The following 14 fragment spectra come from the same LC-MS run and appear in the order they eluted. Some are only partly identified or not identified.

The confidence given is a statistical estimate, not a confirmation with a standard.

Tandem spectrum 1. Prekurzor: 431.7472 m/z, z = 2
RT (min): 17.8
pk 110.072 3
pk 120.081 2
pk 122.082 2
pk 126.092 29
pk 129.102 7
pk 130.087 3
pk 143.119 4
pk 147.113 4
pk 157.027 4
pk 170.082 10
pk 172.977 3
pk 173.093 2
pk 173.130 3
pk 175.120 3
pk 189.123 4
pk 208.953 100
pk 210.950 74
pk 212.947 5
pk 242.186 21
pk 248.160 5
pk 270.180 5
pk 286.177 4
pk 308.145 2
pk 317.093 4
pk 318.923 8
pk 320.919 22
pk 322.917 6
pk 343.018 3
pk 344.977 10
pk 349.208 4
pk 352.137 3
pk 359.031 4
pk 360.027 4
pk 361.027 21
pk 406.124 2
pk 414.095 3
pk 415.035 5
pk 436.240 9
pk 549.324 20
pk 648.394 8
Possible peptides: {"K[Malonyl]VISTTK": 0.90}
Labelled peaks: 147.113 -> y1; 248.160 -> y2; 349.208 -> y3; 436.240 -> y4; 549.324 -> y5; 648.394 -> y6; 129.102 -> y1-H2O; 130.087 -> y1-NH3; 286.177 -> a2

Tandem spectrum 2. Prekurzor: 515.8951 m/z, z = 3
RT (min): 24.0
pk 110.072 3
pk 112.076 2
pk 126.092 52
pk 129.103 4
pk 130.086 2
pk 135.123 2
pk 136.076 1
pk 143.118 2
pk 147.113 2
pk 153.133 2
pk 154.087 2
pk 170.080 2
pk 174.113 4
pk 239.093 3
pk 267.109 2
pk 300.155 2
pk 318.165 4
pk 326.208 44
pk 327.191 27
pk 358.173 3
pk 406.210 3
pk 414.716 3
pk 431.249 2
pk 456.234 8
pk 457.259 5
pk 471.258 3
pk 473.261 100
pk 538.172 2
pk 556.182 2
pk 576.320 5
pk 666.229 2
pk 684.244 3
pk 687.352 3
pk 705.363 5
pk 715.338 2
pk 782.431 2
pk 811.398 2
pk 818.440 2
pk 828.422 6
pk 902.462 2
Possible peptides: {"EHC[Carbamidomethyl]EQLEK[Malonyl]C[Carbamidomethyl]VK": 0.90}
Labelled peaks: 147.113 -> y1; 406.210 -> y3; 267.109 -> b2; 556.182 -> b4; 684.244 -> b5; 129.103 -> y1-H2O; 130.086 -> y1-NH3; 538.172 -> b4-H2O; 666.229 -> b5-H2O; 110.072 -> imm H

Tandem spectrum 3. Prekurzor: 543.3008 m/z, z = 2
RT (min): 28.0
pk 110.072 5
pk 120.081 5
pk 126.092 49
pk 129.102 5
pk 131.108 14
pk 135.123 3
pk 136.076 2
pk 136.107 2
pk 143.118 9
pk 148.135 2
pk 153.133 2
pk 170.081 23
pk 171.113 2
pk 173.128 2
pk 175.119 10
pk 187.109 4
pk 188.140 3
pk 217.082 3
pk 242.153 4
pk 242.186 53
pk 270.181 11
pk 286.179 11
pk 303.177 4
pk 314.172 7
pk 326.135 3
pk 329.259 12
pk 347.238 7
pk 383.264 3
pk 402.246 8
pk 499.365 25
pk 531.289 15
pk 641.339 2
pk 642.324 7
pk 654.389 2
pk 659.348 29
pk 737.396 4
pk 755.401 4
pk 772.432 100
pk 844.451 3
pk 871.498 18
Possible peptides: {"K[Malonyl]VLQEVQR": 0.99}
Labelled peaks: 175.119 -> y1; 303.177 -> y2; 402.246 -> y3; 531.289 -> y4; 659.348 -> y5; 772.432 -> y6; 871.498 -> y7; 314.172 -> b2; 641.339 -> y5-H2O; 642.324 -> y5-NH3; 755.401 -> y6-NH3; 187.109 -> a1; 286.179 -> a2

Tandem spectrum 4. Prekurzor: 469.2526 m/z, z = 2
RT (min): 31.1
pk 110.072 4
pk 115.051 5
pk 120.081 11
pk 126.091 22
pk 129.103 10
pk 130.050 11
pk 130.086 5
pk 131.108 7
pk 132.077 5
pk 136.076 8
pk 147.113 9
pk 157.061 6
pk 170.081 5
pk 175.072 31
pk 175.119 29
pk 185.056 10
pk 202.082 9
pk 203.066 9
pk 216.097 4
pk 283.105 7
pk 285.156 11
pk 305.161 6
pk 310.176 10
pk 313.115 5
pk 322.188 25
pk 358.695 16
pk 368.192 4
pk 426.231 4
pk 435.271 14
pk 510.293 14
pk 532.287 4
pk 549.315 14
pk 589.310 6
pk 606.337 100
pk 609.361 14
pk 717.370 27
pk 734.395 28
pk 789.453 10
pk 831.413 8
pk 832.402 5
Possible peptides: {"NK[Malonyl]VSLYK": 0.90}
Labelled peaks: 147.113 -> y1; 310.176 -> y2; 510.293 -> y4; 609.361 -> y5; 129.103 -> y1-H2O; 130.086 -> y1-NH3; 136.076 -> imm Y
Probably mixed in: DSQGNLFR [z=2] - 175.119 -> y1; 203.066 -> b2; 322.188 -> y2; 435.271 -> y3; 549.315 -> y4; 606.337 -> y5; 734.395 -> y6

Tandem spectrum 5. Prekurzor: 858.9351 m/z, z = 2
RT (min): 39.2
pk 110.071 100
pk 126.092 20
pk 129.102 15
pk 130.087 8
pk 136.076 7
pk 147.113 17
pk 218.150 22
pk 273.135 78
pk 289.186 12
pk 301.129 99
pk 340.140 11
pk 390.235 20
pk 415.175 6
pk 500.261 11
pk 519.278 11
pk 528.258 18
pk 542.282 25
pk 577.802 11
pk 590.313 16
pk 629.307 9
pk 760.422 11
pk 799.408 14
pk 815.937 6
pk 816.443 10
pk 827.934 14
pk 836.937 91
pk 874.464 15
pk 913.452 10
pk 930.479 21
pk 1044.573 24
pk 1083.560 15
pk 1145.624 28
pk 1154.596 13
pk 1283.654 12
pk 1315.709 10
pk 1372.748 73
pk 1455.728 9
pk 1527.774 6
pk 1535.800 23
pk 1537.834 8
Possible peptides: {"HYGGLTGLNK[Malonyl]AETAAK": 0.99}
Labelled peaks: 147.113 -> y1; 218.150 -> y2; 289.186 -> y3; 390.235 -> y4; 519.278 -> y5; 590.313 -> y6; 301.129 -> b2; 415.175 -> b4; 528.258 -> b5; 629.307 -> b6; 799.408 -> b8; 913.452 -> b9; 129.102 -> y1-H2O; 130.087 -> y1-NH3; 340.140 -> b3-H2O; 273.135 -> a2; 500.261 -> a5; 110.071 -> imm H; 136.076 -> imm Y

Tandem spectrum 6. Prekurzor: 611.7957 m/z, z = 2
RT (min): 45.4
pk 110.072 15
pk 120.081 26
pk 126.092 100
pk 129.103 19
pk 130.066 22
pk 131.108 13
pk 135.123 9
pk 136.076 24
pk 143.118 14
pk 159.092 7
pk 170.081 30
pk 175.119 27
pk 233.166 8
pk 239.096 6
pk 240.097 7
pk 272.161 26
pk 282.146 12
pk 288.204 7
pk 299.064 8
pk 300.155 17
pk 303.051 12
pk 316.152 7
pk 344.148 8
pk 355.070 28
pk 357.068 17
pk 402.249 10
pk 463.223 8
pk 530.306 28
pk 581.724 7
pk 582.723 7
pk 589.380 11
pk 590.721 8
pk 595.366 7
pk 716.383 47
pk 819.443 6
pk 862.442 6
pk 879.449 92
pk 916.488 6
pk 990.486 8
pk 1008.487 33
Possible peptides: {"K[Malonyl]EYWQNLR": 0.99}
Labelled peaks: 175.119 -> y1; 288.204 -> y2; 402.249 -> y3; 530.306 -> y4; 716.383 -> y5; 879.449 -> y6; 1008.487 -> y7; 344.148 -> b2; 990.486 -> y7-H2O; 316.152 -> a2; 136.076 -> imm Y; 159.092 -> imm W

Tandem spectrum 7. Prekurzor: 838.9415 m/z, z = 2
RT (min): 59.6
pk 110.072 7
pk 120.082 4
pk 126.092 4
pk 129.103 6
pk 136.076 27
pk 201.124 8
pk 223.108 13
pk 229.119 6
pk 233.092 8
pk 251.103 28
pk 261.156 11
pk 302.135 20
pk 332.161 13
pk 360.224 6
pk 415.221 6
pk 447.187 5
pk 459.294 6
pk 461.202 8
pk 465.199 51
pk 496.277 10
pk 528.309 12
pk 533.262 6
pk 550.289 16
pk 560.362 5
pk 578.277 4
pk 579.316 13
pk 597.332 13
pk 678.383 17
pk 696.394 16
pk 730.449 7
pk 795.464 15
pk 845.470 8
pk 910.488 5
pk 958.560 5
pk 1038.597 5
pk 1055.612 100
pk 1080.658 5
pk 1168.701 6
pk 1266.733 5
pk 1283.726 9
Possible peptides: {"YSVDIPLDK[Malonyl]TVVNK": 0.90}
Labelled peaks: 261.156 -> y2; 360.224 -> y3; 459.294 -> y4; 251.103 -> b2; 465.199 -> b4; 578.277 -> b5; 129.103 -> y1-H2O; 233.092 -> b2-H2O; 332.161 -> b3-H2O; 447.187 -> b4-H2O; 223.108 -> a2; 550.289 -> a5; 302.135 -> internal SVD; 415.221 -> internal K[Malonyl]TV; 136.076 -> imm Y

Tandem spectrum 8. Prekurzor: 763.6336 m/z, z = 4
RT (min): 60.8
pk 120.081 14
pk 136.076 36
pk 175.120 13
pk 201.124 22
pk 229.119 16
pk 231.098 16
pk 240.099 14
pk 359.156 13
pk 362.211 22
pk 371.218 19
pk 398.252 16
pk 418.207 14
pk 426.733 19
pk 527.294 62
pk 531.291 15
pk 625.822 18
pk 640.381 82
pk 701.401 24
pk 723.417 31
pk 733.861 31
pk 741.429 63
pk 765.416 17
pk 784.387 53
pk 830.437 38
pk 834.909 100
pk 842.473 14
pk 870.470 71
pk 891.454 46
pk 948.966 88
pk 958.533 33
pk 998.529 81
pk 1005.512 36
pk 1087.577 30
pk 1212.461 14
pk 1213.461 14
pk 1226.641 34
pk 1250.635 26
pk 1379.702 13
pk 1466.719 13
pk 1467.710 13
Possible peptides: {"RIQEITEQLDITTSEYEKEK[Malonyl]LNER": 0.50, "RIQEITEQLDITTSEYEK[Malonyl]EKLNER": 0.40}
Labelled peaks for the first candidate: 175.120 -> y1; 418.207 -> y3; 531.291 -> y4; 398.252 -> b3; 527.294 -> b4; 640.381 -> b5; 741.429 -> b6; 371.218 -> b6++; 870.470 -> b7; 998.529 -> b8; 1226.641 -> b10; 723.417 -> b6-H2O; 362.211 -> b6-H2O++; 426.733 -> b7-H2O++; 842.473 -> a7; 201.124 -> internal LD-CO; 229.119 -> internal LD; 231.098 -> internal TE; 359.156 -> internal TEQ; 136.076 -> imm Y

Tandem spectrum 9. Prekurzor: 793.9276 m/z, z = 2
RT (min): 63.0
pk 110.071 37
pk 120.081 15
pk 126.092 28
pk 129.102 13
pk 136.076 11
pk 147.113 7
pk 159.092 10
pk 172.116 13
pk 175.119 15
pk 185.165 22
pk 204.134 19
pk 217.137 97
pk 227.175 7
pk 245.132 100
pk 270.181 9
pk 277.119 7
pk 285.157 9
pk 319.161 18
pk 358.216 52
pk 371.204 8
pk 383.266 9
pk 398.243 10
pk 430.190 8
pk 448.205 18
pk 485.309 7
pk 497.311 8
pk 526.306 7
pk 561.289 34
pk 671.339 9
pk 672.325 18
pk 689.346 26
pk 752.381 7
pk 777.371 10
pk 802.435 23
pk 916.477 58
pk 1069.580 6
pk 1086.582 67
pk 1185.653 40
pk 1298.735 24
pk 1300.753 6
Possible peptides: {"MLLVK[Malonyl]NIQLEDGK": 0.99}
Labelled peaks: 147.113 -> y1; 204.134 -> y2; 319.161 -> y3; 448.205 -> y4; 561.289 -> y5; 689.346 -> y6; 802.435 -> y7; 916.477 -> y8; 245.132 -> b2; 358.216 -> b3; 129.102 -> y1-H2O; 430.190 -> y4-H2O; 671.339 -> y6-H2O; 672.325 -> y6-NH3; 217.137 -> a2; 227.175 -> internal LL

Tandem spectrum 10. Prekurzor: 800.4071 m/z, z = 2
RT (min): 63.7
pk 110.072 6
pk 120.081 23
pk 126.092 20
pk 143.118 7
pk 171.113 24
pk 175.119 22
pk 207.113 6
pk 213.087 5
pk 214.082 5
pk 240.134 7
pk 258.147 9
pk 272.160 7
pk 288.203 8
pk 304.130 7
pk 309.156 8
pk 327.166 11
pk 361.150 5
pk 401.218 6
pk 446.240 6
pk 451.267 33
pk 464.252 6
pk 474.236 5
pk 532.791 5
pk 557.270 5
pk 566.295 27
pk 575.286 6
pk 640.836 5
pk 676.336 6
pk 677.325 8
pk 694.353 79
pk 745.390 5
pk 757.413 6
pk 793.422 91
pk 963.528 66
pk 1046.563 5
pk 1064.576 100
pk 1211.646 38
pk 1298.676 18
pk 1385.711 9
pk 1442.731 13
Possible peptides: {"LGSSFTK[Malonyl]VQDYLR": 0.99}
Labelled peaks: 175.119 -> y1; 288.203 -> y2; 451.267 -> y3; 566.295 -> y4; 694.353 -> y5; 793.422 -> y6; 171.113 -> b2; 258.147 -> b3; 676.336 -> y5-H2O; 677.325 -> y5-NH3; 240.134 -> b3-H2O; 327.166 -> b4-H2O; 474.236 -> b5-H2O; 143.118 -> a2; 120.081 -> imm F

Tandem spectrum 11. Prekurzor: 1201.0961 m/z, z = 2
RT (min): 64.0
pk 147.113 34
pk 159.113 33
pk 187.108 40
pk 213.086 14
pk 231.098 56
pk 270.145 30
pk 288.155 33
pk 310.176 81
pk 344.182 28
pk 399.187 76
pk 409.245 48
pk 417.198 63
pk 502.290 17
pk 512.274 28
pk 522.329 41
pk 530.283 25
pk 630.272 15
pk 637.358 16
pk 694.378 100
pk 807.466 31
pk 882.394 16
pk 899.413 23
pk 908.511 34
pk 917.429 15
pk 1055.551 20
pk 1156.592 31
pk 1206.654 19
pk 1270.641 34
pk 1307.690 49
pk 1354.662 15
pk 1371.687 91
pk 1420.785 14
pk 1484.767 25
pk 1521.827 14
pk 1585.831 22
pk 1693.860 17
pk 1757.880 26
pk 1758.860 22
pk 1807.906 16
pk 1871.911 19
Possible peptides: {"SVTELNGDTITNTM[Oxidation]TLGDIVYK": 0.99}
Labelled peaks: 147.113 -> y1; 310.176 -> y2; 409.245 -> y3; 522.329 -> y4; 637.358 -> y5; 694.378 -> y6; 807.466 -> y7; 908.511 -> y8; 1055.551 -> y9; 1156.592 -> y10; 1270.641 -> y11; 1371.687 -> y12; 1484.767 -> y13; 1585.831 -> y14; 1757.880 -> y16; 1871.911 -> y17; 187.108 -> b2; 288.155 -> b3; 417.198 -> b4; 530.283 -> b5; 917.429 -> b9; 1307.690 -> y12-CH4SO; 1354.662 -> y12-NH3; 1521.827 -> y14-CH4SO; 1693.860 -> y16-CH4SO; 1807.906 -> y17-CH4SO; 270.145 -> b3-H2O; 399.187 -> b4-H2O; 512.274 -> b5-H2O; 899.413 -> b9-H2O; 159.113 -> a2; 502.290 -> a5; 213.086 -> internal TE-H2O; 231.098 -> internal TE; 344.182 -> internal TEL

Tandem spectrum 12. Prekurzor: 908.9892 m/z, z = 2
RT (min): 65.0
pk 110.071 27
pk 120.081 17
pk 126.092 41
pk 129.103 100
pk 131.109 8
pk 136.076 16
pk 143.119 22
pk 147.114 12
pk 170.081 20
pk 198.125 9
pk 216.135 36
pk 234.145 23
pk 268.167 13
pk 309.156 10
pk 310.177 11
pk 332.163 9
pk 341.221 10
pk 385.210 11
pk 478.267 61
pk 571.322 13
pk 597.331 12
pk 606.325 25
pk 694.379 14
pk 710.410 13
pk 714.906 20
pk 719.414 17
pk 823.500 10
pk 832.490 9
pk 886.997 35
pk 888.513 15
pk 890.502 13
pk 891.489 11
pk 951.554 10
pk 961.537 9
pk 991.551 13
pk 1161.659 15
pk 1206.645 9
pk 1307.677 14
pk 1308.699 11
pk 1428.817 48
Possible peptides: {"[Acetyl]-SSKPK[Malonyl]SLEIIGAPFSK": 0.90, "[Acetyl]-SSK[Malonyl]PKSLEIIGAPFSK": 0.10}
Labelled peaks for the first candidate: 147.114 -> y1; 234.145 -> y2; 478.267 -> y4; 606.325 -> y6; 719.414 -> y7; 832.490 -> y8; 961.537 -> y9; 1161.659 -> y11; 129.103 -> y1-H2O; 216.135 -> y2-H2O; 597.331 -> b10-H2O++; 332.163 -> internal PFS; 120.081 -> imm F

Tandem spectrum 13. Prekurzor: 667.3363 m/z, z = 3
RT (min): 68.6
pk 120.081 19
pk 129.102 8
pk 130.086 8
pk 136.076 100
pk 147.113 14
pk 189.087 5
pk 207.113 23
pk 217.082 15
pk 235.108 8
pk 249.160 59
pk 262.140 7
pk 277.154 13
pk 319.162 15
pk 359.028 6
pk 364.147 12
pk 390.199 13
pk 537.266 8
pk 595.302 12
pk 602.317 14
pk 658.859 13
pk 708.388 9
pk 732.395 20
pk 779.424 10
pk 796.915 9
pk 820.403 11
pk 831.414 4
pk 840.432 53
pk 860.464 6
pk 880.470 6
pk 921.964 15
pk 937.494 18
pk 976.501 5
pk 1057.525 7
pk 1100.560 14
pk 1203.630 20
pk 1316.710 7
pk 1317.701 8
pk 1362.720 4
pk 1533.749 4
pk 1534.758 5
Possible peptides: {"LYSEFLGK[Malonyl]RPWFAGDK": 0.99}
Labelled peaks: 147.113 -> y1; 262.140 -> y2; 319.162 -> y3; 390.199 -> y4; 537.266 -> y5; 820.403 -> y7; 976.501 -> y8; 277.154 -> b2; 129.102 -> y1-H2O; 130.086 -> y1-NH3; 249.160 -> a2; 189.087 -> internal SE-CO; 217.082 -> internal SE; 120.081 -> imm F; 136.076 -> imm Y
Probably mixed in: SFYGTALFLC[Carbamidomethyl]R [z=2] - 235.108 -> b2; 595.302 -> y4; 708.388 -> y5; 779.424 -> y6; 880.470 -> y7; 937.494 -> y8; 1100.560 -> y9

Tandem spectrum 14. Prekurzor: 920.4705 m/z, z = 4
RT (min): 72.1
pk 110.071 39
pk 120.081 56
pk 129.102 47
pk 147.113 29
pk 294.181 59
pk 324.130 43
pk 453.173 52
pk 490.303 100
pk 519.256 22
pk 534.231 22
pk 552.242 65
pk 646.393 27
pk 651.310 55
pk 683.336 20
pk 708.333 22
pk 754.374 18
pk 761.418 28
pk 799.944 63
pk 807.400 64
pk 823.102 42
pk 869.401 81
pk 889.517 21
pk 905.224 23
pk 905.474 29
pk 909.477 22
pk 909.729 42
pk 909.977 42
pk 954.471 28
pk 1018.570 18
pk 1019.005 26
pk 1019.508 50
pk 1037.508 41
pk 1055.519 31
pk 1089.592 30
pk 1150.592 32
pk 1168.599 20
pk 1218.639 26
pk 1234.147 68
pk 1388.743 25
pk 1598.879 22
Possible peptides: {"EGHEVVGVFTIPDK[Malonyl]DGKADPLGLEAEKDGVPVFK": 0.55, "EGHEVVGVFTIPDKDGK[Malonyl]ADPLGLEAEKDGVPVFK": 0.45}
Labelled peaks for the first candidate: 147.113 -> y1; 294.181 -> y2; 490.303 -> y4; 646.393 -> y6; 761.418 -> y7; 889.517 -> y8; 1089.592 -> y10; 1218.639 -> y11; 1388.743 -> y13; 1598.879 -> y15; 799.944 -> y15++; 324.130 -> b3; 453.173 -> b4; 552.242 -> b5; 651.310 -> b6; 708.333 -> b7; 807.400 -> b8; 954.471 -> b9; 1055.519 -> b10; 1168.599 -> b11; 129.102 -> y1-H2O; 534.231 -> b5-H2O; 1037.508 -> b10-H2O; 519.256 -> b10-H2O++; 1150.592 -> b11-H2O; 110.071 -> imm H; 120.081 -> imm F

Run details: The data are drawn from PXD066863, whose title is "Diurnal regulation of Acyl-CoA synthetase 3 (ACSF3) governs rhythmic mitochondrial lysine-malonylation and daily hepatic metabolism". The sample is from Mus musculus. The sample: material: liver; genotype: Acsf3 knockdown (sh-Acsf3); time: 21 hour; extract: anti-malonyl-lysine antibody enrichment; spike-in: heavy SILAC liver reference mix. Digested with trypsin. Acquisition details: instrument Orbitrap Exploris 480, fragmentation HCD.